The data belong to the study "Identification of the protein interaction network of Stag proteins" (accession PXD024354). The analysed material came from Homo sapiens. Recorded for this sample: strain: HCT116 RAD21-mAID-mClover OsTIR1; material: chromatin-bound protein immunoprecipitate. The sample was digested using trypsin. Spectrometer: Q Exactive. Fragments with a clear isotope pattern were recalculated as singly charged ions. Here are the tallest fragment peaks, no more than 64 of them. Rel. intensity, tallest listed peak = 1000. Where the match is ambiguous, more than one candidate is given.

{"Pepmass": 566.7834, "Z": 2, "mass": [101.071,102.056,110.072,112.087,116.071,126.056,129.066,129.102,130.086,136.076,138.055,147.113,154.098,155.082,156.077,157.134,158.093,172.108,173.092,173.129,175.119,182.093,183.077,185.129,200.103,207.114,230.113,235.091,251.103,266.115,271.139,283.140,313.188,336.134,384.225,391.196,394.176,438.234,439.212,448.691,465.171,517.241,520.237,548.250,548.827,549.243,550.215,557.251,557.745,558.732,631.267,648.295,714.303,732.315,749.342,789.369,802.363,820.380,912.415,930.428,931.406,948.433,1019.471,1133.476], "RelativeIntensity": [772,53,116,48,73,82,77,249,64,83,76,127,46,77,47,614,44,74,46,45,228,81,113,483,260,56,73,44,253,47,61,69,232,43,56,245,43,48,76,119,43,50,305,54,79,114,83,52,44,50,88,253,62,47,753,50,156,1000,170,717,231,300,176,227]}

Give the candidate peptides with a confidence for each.
LAQATQERTD [near certain]

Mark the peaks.
101.071 is Q immonium | 102.056 is E immonium | 112.087 is R-NH3 immonium | 155.082 is int. AT-H2O | 157.134 is a2 | 172.108 is int. AQ-CO | 173.092 is int. AT | 185.129 is b2 | 200.103 is int. AQ | 230.113 is int. TQ | 235.091 is y2 | 271.139 is int. AQA | 313.188 is b3 | 384.225 is b4 | 391.196 is y3 | 520.237 is y4 | 631.267 is y5-NH3 | 648.295 is y5 | 732.315 is y6-NH3 | 749.342 is y6 | 802.363 is y7-H2O | 820.380 is y7 | 930.428 is y8-H2O | 931.406 is y8-NH3 | 948.433 is y8 | 1019.471 is y9

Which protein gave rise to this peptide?
Structural maintenance of chromosomes protein 3 (SMC3, Q9UQE7), residues 365 to 374.

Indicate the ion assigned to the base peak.
What appears at m/z 820.380 is y7, namely the last 7 residues (ATQERTD), charge 1+.

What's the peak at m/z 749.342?
The ion y6 gives the peak at m/z 749.342; it corresponds to the last 6 residues (TQERTD), charge 1+.

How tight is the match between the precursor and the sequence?
theoretical_mz=566.7833; error=+0.2 ppm.